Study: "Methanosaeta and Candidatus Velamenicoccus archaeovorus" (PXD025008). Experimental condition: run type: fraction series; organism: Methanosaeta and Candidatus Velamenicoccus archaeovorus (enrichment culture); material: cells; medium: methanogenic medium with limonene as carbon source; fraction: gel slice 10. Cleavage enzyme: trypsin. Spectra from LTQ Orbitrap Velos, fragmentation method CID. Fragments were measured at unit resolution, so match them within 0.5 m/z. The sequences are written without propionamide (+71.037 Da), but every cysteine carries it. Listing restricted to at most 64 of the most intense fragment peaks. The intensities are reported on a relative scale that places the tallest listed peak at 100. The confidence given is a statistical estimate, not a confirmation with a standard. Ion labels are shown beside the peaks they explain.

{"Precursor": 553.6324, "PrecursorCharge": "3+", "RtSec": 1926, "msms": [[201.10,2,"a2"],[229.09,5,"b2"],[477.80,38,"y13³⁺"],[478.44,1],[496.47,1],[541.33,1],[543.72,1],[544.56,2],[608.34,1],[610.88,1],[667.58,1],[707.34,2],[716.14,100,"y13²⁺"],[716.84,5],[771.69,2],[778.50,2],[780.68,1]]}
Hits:
1. VEPISVTESKEAIEK	probable, 90%
Molecular formula: C72H123N17O27
Mass error: -1.2 ppm
Bond coverage: 1 of 14
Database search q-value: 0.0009
Measured neutral mass: 1657.875 Da
Order not fixed by the main ion series: V1-E2, P3-K15